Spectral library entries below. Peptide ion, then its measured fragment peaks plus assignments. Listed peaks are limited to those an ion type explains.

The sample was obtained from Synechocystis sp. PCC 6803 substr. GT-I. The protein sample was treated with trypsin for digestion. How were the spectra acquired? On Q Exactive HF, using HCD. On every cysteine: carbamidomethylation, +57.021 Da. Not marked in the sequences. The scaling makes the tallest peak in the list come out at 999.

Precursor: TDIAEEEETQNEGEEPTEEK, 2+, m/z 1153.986
259.093/81 [int. EE]
276.156/121 [y2]
330.166/151 [b3]
401.203/121 [b4]
457.192/84 [int. EEPT]
512.235/78 [b5-H2O]
530.246/105 [b5]
585.288/106 [y5-H2O]
603.299/999 [y5]
714.330/80 [y6-H2O]
732.338/155 [y6]
788.337/98 [b7]
917.371/107 [b8]
918.408/272 [y8]
1047.446/110 [y9]
1161.494/346 [y10]
1272.526/104 [y11-NH3]
1289.559/118 [y11]
1390.594/381 [y12]
1519.630/106 [y13]
1648.680/158 [y14]
1649.690/252 [y14 isotope]
1777.718/118 [y15]
Match probability: 99%

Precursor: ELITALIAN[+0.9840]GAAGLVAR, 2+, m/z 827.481
171.113/51 [int. GL]
173.092/40 [int. TA]
175.119/86 [y1]
215.139/133 [a2]
243.134/231 [b2]
268.165/36 [int. ITA-H2O]
284.197/70 [int. LVA]
286.177/98 [int. ITA]
345.225/75 [y3]
356.218/75 [b3]
399.260/75 [int. LITA]
439.256/97 [b4-H2O]
500.308/54 [a5]
510.293/246 [b5-H2O]
528.303/255 [b5]
586.367/56 [y6]
613.391/39 [a6]
623.377/104 [b6-H2O]
641.387/203 [b6]
657.405/55 [y7]
714.426/359 [y8]
754.471/36 [b7]
829.453/510 [y9]
900.490/999 [y10]
1013.574/488 [y11]
1126.659/287 [y12]
1197.696/130 [y13]
1298.740/159 [y14]
Match probability: 99%

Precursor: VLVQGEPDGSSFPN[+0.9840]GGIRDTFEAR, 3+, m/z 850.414
175.119/51 [y1]
185.165/226 [a2]
186.087/27 [int. QG]
213.087/23 [int. PD]
213.160/391 [b2]
228.134/128 [int. VQ]
246.156/123 [y2]
285.156/41 [int. VQG]
297.119/18 [int. QGE-H2O]
312.227/72 [b3]
315.130/86 [int. QGE]
341.219/32 [int. LVQ]
414.198/64 [int. VQGE]
440.288/34 [b4]
561.288/290 [y10++]
598.357/20 [a6]
623.316/77 [y5]
626.352/40 [b6]
667.328/130 [y12++]
740.864/26 [y13++]
784.377/52 [y14++]
827.893/29 [y15++]
856.405/330 [y16++]
913.924/44 [y17++]
953.440/45 [y18-H2O++]
953.939/74 [y18-NH3++]
962.445/999 [y18++]
1017.961/27 [y19-H2O++]
1018.466/53 [y19-H2O++ isotope]
1026.966/68 [y19++]
1046.969/34 [y20-NH3++]
1055.478/475 [y20++]
1110.501/37 [y21-H2O++]
1110.996/187 [y21-NH3++]
1119.507/135 [y21++]
1121.570/161 [y10]
1169.041/115 [y22++]
1316.622/19 [y12-NH3]
Match probability: 99%

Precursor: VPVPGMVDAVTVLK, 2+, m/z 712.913
129.102/67 [y1-H2O]
130.087/38 [y1-NH3]
147.113/98 [y1]
155.082/82 [int. PG]
169.134/415 [a2]
173.128/26 [int. VT-CO]
197.129/999 [b2]
201.124/63 [int. VT]
254.150/25 [int. VPG]
260.197/89 [y2]
268.202/34 [a3]
278.186/24 [b3-H2O]
286.122/72 [int. PGM]
296.197/230 [b3]
359.265/27 [y3]
385.190/64 [int. VPGM]
393.250/21 [b4]
460.313/66 [y4]
500.218/64 [int. PGMVD]
559.381/28 [y5]
565.318/659 [y11++]
571.255/38 [int. PGMVDA]
614.851/32 [y12++]
630.419/80 [y6]
745.446/103 [y7]
844.515/92 [y8]
866.443/44 [b9]
965.513/34 [b10]
975.556/47 [y9]
1032.576/142 [y10]
1048.549/35 [b11-H2O]
1066.560/22 [b11]
1129.629/835 [y11]
1228.699/93 [y12]
Match probability: 99%